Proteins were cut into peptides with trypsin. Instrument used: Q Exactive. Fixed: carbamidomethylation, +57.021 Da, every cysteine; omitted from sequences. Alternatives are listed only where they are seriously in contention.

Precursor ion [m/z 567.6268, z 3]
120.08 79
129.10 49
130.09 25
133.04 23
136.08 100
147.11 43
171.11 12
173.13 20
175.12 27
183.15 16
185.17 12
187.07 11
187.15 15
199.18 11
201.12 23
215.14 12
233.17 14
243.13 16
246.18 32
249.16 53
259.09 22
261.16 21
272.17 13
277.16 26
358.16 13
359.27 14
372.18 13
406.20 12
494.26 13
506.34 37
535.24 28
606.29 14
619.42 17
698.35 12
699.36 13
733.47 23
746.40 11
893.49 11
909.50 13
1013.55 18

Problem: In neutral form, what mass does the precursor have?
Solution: 1699.859 Da; that is (m/z − 1.00728) times 3.

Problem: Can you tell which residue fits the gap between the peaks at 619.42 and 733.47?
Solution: Subtraction gives 114.05, which matches the residue mass of asparagine (N) (114.04).

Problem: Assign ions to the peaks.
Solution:
y1	147.11
y2	246.18
y3	359.27
y4	506.34
y5	619.42
y6	733.47
y7	893.49
b2	277.16
b3	406.20
b4	535.24
y1-H2O	129.10
y1-NH3	130.09
a2	249.16
internal LE-CO	215.14
internal IF-CO	233.17
internal LE	243.13
internal EE	259.09
internal IF	261.16
internal EEV	358.16
internal LEE	372.18
imm F	120.08
imm C(cam)	133.04
imm Y	136.08

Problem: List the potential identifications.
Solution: YLEEVSSCNIFIVK (prob. 0.99)

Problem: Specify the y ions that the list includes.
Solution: y1, y2, y3, y4, y5, y6 and y7.